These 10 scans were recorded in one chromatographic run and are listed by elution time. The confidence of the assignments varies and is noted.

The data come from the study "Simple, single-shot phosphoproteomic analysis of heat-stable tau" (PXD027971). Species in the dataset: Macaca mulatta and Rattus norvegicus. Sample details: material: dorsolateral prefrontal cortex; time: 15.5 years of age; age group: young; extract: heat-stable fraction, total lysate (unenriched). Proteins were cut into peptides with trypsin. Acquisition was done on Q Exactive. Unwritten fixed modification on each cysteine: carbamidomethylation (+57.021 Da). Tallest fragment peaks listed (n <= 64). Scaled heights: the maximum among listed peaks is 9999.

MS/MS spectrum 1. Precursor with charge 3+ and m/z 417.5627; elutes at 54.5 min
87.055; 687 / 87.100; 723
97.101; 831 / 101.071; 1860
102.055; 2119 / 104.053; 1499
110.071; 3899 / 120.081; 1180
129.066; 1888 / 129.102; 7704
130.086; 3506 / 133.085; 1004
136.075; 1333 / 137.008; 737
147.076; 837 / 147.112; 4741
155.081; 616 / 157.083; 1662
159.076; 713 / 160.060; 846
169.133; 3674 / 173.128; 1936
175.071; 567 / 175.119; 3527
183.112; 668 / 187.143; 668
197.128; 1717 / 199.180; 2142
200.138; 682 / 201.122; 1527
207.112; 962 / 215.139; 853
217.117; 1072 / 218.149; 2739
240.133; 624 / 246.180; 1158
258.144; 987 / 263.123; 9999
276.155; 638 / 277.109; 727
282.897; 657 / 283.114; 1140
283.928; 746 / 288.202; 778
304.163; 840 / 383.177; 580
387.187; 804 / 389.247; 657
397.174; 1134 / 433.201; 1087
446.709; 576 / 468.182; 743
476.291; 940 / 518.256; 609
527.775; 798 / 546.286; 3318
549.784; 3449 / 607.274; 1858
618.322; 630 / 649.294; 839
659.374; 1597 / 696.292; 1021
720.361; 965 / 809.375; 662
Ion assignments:
y1-H2O	129.102
y1	147.112
imm H	110.071
a2	169.133
y1-NH3	130.086
imm E	102.055
b2	197.128
y2	246.180
b7++	397.174
y9++	527.775
imm N	87.055
b8++	446.709
Shortlist:
1. PVTDENHVIVK: high, 99%
Chemical formula: C55H91N15O18 | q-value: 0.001

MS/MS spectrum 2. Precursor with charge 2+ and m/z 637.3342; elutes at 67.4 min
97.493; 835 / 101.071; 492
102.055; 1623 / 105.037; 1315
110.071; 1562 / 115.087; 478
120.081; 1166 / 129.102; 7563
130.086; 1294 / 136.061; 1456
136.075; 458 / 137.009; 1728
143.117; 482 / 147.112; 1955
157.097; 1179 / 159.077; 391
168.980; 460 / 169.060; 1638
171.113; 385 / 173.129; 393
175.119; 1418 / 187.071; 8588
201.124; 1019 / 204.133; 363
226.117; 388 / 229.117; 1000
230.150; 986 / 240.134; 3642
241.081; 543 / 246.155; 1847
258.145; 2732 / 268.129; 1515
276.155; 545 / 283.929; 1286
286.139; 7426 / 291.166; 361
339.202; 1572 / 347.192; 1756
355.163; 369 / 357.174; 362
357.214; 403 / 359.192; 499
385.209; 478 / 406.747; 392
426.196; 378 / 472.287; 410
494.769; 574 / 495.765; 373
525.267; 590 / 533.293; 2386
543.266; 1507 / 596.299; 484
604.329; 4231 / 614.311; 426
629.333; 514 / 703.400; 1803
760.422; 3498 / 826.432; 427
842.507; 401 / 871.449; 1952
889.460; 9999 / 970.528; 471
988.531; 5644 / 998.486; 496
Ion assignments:
y9	889.460
b2	187.071
y1-H2O	129.102
b3	286.139
y10	988.531
y6	604.329
y8	760.422
a3	258.145
y5	533.293
y1	147.112
y9-H2O	871.449
y7	703.400
y3	347.192
b2-H2O	169.060
a1	102.055
b3-H2O	268.129
y1-NH3	130.086
int. GV	157.097
int. VQ[Deamidated]-CO	201.124
int. VQ[Deamidated]	229.117
y10++	494.769
y2	276.155
int. VA-CO	143.117
b4	385.209
y10-H2O	970.528
a4	357.214
a2	159.077
int. VA	171.113
int. Q[Deamidated]GVA	357.174
Shortlist:
1. EGVVQ[Deamidated]GVASVAEK: high, 99%
Chemical formula: C54H92N14O21 | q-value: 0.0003

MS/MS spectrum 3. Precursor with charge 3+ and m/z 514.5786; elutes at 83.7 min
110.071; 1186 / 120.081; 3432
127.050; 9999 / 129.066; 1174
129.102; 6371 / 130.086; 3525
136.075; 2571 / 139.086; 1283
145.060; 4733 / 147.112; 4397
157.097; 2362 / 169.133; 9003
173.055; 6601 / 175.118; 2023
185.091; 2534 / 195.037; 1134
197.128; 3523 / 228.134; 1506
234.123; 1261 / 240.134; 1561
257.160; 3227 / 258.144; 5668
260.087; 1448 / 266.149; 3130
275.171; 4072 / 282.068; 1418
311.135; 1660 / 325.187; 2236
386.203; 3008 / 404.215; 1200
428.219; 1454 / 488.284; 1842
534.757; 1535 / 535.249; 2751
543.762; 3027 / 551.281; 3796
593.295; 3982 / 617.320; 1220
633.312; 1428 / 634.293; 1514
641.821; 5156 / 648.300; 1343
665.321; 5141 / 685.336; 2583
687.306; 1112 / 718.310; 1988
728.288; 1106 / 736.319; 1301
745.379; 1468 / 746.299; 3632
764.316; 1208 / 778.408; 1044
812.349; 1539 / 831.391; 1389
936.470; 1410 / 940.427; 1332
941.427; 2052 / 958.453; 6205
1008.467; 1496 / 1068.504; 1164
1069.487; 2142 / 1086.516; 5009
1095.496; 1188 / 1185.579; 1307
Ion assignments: nothing assigned
Shortlist: no confident match

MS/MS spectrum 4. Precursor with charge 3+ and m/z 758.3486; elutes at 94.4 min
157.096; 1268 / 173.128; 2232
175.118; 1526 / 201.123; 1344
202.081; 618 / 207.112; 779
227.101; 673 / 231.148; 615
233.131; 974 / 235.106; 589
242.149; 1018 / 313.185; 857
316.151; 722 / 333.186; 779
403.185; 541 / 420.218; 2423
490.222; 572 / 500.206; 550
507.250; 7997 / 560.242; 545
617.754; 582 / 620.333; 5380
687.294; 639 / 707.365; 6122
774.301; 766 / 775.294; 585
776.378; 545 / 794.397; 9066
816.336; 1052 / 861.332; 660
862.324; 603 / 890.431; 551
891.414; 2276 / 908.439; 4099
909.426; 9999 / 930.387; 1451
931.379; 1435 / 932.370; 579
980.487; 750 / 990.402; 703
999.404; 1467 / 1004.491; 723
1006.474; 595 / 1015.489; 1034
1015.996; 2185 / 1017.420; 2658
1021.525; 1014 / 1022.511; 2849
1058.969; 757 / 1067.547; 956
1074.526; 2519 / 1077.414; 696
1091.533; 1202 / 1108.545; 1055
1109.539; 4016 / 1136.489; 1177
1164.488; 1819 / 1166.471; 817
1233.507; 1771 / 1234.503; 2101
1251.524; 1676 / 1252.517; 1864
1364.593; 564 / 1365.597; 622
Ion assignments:
y9	909.426
y8	794.397
y5	507.250
y7	707.365
y6	620.333
y11	1109.539
y10	1022.511
b10	1017.420
y4	420.218
y9-H2O	891.414
int. SL-CO	173.128
b12-H2O M+1	1234.503
b12 M+1	1252.517
b11	1164.488
b12-H2O	1233.507
b12	1251.524
y1	175.118
b10-H2O	999.404
b9	930.387
int. SL	201.123
b2	157.096
y11-H2O	1091.533
a11	1136.489
int. SF-CO	207.112
y3	333.186
y20++	1058.969
y10-H2O	1004.491
int. SLN[Deamidated]	316.151
b13 M+1	1365.597
int. NS	202.081
int. SF	235.106
b12-NH3++	617.754
y5-NH3	490.222
b13	1364.593
b10-H2O++	500.206
Shortlist:
1. GVSGDRDENSFSLN[Deamidated]SSLSSSAR: medium, 70%
2. GVSGDRDENSFSLNSSLSSSAR with an M+1 precursor: very low, 10%
The 1 Da shift has two readings: isotope or deamidation.

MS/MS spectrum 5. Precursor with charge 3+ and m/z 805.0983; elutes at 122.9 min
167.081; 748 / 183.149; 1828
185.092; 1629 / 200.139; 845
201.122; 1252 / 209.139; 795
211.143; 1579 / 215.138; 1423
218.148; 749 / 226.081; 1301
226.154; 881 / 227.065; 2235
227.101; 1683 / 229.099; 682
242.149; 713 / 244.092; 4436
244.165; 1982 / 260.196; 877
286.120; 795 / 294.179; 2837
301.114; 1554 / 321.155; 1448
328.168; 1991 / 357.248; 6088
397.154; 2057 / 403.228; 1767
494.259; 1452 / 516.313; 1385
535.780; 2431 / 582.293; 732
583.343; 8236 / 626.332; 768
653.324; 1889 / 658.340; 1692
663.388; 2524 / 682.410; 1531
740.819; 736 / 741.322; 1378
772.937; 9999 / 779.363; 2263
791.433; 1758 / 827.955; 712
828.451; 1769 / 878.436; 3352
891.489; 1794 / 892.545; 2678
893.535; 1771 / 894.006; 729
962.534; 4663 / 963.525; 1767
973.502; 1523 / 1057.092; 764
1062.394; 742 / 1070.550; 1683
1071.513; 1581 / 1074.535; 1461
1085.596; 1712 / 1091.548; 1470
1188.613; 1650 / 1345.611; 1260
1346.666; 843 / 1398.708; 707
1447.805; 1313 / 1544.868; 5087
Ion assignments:
y14++	772.937
y5	583.343
y3	357.248
y14	1544.868
b2	244.092
y8	892.545
b2-NH3	227.065
int. PMV	328.168
int. PPKN[Deamidated]QS	653.324
int. PI-CO	183.149
y15-NH3++	828.451
y20++	1085.596
int. PE	227.101
int. SP	185.092
int. PI	211.143
b3	301.114
y6	682.410
y13	1447.805
b2-H2O	226.081
int. PK	226.154
y2	260.196
int. GPM	286.120
y19++	1057.092
int. SP-H2O	167.081
int. LQ	242.149
y15-H2O++	827.955
int. PM	229.099
Shortlist:
1. DQGPMVLQPPKN[Deamidated]QSPIVPEPLK: low, 60%
2. DQGPMVLQPPKNQ[Deamidated]SPIVPEPLK: very low, 25%
Positional isomers that this scan does not fully resolve.

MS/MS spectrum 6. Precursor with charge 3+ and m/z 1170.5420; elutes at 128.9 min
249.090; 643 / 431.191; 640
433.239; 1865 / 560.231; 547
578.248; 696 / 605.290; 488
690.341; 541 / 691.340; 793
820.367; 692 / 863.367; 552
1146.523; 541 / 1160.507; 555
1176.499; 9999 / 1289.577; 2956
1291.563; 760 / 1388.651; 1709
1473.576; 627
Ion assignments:
y12	1176.499
y13	1289.577
y5	433.239
y14	1388.651
b6	691.340
b5	578.248
b7	820.367
b2	249.090
b4-H2O	431.191
y9	863.367
b5-H2O	560.231
b11-H2O	1146.523
y7	605.290
Shortlist:
1. TM[Oxidation]TVEIEGSTVNDQQLEEVVLPSEEEGDGAGTK with an M+2 precursor: low, 50%
2. TM[Oxidation]TVEIEGSTVN[Deamidated]DQQLEEVVLPSEEEGDGAGTK with an M+1 precursor: very low, 25%
3. TM[Oxidation]TVEIEGSTVNDQ[Deamidated]QLEEVVLPSEEEGDGAGTK with an M+1 precursor: very low, 5%
4. TM[Oxidation]TVEIEGSTVNDQQ[Deamidated]LEEVVLPSEEEGDGAGTK with an M+1 precursor: very low, 5%
The 1 Da shift has two readings: isotope or deamidation.

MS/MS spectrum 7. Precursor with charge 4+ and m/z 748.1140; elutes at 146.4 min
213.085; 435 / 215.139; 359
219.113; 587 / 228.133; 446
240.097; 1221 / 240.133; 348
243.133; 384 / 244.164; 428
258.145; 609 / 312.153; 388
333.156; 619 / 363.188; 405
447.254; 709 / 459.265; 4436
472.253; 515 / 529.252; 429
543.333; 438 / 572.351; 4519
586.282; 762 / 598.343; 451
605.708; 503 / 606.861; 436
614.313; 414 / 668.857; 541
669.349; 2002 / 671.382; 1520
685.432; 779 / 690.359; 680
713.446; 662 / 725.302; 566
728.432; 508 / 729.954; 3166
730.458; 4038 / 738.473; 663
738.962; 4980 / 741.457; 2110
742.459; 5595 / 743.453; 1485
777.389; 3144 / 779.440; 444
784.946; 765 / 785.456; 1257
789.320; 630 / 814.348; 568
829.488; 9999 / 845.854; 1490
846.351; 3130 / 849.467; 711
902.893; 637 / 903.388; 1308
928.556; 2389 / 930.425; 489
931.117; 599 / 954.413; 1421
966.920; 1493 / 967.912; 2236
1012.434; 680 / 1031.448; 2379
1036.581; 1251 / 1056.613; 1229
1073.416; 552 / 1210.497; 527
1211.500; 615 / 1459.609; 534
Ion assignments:
y8	829.488
y7	742.459
y5	572.351
y4	459.265
b14++	846.351
y9	928.556
b17++	1031.448
b15++ M+1	903.388
y10	1056.613
y6	685.432
b15++	902.893
b13++	789.320
int. SGI	258.145
b4	472.253
int. NL	228.133
b9++	529.252
int. LE	243.133
int. LE-CO	215.139
int. SGI-H2O	240.133
Shortlist:
1. RVTN[Deamidated]DARENEM[Oxidation]DENLEQVSGIIGNLR: medium, 70%
2. RVTNDAREN[Deamidated]EM[Oxidation]DENLEQVSGIIGNLR: very low, 10%
Positional isomers that this scan does not fully resolve.

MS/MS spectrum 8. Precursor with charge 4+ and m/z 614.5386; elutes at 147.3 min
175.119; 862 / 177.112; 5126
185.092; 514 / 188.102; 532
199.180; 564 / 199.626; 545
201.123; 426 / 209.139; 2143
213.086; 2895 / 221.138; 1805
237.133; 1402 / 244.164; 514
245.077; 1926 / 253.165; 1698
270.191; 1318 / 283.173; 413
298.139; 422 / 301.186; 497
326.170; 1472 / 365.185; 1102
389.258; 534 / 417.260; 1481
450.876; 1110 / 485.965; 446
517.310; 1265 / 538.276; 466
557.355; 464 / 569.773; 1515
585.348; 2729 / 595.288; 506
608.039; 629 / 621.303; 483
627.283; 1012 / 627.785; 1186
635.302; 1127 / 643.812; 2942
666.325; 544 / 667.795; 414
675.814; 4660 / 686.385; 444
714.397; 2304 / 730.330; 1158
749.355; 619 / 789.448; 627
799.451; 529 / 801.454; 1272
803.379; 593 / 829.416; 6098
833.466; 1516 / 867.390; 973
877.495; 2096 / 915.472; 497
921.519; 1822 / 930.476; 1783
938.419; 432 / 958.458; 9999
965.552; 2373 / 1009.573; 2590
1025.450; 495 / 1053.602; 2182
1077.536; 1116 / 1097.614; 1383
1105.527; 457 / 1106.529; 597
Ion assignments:
b8	958.458
b7	829.416
y12++	675.814
y12-CH4SO++	643.812
int. PD	213.086
b5	585.348
b6	714.397
int. ED	245.077
b2-NH3	253.165
y10++	569.773
b3	417.260
int. PDL	326.170
b2	270.191
y11++ M+1	627.785
y6	730.330
a9	1077.536
y12+++	450.876
y3	365.185
y11++	627.283
y7	867.390
y13++	749.355
b9 M+1	1106.529
y6-CH4SO	666.325
int. PD-CO	185.092
y11-CH4SO++	595.288
y3-CH4SO	301.186
y9	1025.450
a5	557.355
b9	1105.527
y8	938.419
y2-NH3	201.123
int. PAE	298.139
Shortlist:
1. LRFPAEDEFPDLSAHNNHM[Oxidation]AK: medium, 75%

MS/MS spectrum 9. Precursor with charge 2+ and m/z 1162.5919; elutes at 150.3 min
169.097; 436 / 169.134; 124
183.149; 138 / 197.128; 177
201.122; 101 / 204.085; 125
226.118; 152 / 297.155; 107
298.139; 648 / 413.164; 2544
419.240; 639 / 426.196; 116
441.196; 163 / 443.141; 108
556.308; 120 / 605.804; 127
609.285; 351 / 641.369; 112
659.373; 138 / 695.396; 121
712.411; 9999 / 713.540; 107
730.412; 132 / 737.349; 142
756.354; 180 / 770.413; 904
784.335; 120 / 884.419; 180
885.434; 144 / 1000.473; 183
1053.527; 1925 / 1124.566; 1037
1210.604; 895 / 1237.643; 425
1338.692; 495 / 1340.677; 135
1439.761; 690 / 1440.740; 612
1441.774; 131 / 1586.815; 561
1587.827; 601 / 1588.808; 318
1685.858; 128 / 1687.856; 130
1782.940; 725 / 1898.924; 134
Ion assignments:
y6	712.411
int. PAED	413.164
y9	1053.527
y10	1124.566
y16	1782.940
y13	1439.761
int. PAE	298.139
y3	419.240
y14 M+1	1587.827
y14	1586.815
y12	1338.692
int. AP	169.097
y11	1237.643
int. PAEDPV	609.285
b9	884.419
int. PV	197.128
int. EDPV	441.196
b3	226.118
b8	737.349
int. PVFTTL	659.373
y15	1685.858
int. PV-CO	169.134
y6-NH3	695.396
b5	426.196
b4	297.155
Shortlist:
1. GAPAEDPVFTTLAPEDPPVPFR with an M+1 precursor: high, 99%
Chemical formula: C107H159N25O33 | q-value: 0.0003 | Species: Macaca mulatta

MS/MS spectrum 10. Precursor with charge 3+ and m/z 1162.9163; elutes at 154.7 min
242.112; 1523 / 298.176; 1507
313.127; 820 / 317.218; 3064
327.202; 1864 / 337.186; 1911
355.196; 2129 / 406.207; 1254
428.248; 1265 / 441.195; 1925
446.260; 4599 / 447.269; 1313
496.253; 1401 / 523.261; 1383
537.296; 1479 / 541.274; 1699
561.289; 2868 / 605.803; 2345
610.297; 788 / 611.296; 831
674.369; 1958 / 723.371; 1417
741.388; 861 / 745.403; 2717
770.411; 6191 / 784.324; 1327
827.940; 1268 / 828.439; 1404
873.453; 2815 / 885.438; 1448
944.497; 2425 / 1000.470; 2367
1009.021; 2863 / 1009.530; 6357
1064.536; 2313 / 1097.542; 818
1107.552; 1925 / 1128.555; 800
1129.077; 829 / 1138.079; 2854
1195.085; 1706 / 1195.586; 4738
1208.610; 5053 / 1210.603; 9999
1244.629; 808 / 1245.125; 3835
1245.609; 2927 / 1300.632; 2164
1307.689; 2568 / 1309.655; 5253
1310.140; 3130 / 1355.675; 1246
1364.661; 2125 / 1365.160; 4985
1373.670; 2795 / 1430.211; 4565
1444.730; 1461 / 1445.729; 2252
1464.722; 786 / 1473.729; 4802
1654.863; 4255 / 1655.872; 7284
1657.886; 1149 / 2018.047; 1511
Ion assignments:
y16 M+1	1655.872
y19++	1009.530
y15-H2O++	770.411
y24++	1309.655
y12	1208.610
y25-NH3++	1365.160
y27++	1473.729
y22++	1195.586
y4	446.260
y26++	1430.211
y16	1654.863
y23++	1245.125
y3	317.218
y5	561.289
y21++	1138.079
y9	873.453
y25++	1373.670
y7	745.403
y13	1307.689
y10	944.497
y20-H2O++	1064.536
y14 M+1	1445.729
y24-H2O++	1300.632
int. SGPL	355.196
y25-H2O++	1364.661
y6	674.369
y11	1107.552
b5	541.274
int. SGP	242.112
y19	2018.047
int. PLS	298.176
y14	1444.730
b7-H2O	723.371
y16++ M+1	828.439
b5-H2O	523.261
int. PLHV	447.269
y16++	827.940
y4-H2O	428.248
b7	741.388
y21-H2O++	1129.077
b3-H2O	313.127
b10	1097.542
b6-H2O	610.297
y27-H2O++	1464.722
Shortlist:
1. WSGPLSLQEVDEQPQ[Deamidated]HPLHVTYAGAALDELGK: medium, 75%
2. WSGPLSLQEVDEQ[Deamidated]PQHPLHVTYAGAALDELGK: very low, 15%
Positional isomers that this scan does not fully resolve.